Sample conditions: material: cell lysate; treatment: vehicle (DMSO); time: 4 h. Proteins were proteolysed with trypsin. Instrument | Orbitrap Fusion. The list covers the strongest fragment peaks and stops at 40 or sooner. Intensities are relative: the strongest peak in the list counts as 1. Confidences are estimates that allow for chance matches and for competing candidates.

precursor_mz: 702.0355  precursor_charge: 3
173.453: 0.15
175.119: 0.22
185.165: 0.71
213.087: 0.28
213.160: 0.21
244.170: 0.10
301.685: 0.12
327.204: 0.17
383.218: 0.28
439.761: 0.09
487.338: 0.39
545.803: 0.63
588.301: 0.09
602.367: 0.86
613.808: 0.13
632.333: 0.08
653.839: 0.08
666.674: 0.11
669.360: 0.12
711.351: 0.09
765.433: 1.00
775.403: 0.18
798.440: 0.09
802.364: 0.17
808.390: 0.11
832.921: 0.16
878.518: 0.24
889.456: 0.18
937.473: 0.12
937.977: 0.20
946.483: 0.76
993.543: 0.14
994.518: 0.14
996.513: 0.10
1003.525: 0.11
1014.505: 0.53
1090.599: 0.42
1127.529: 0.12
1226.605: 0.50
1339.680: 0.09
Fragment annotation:
175.12 → y1 +R
487.34 → y4 +AIK
244.17 → y4^2
602.37 → y5 +N(+0.98)
301.69 → y5^2
765.43 → y6 +Y
383.22 → y6^2
878.52 → y7 +I
439.76 → y7^2
993.54 → y8 +D
1090.60 → y9 +P
545.80 → y9^2
653.84 → y11^2 +SE
711.35 → y12^2 +D
775.40 → y13^2 +K
832.92 → y14^2 +D
889.46 → y15^2 +L
946.48 → y16^2 +N
213.16 → b2 +VI
327.20 → b3 +N
798.44 → b7
1014.51 → b9 +SE
1226.61 → b11 +PD
613.81 → b11^2
1339.68 → b12 +I
937.47 → y16-18^2
937.98 → y16-17^2
994.52 → y17-17^2
996.51 → b9-18
185.17 → a2
213.09 → PD internal
Candidate: VINLDKDSEPDIYN(+0.98)AIKR
Est. probability: 0.99
PTMs: deamidation on N14; Molecular formula: C92H150N24O32; Calculated mass: 2103.0848 Da; Mass error: -0.1 ppm; Explained intensity: 90%; Bond coverage: 13 of 17; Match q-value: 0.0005; Measured neutral mass: 2103.085 Da; Residues whose order the peaks leave open: V1-I2, S8-E9, A15-K17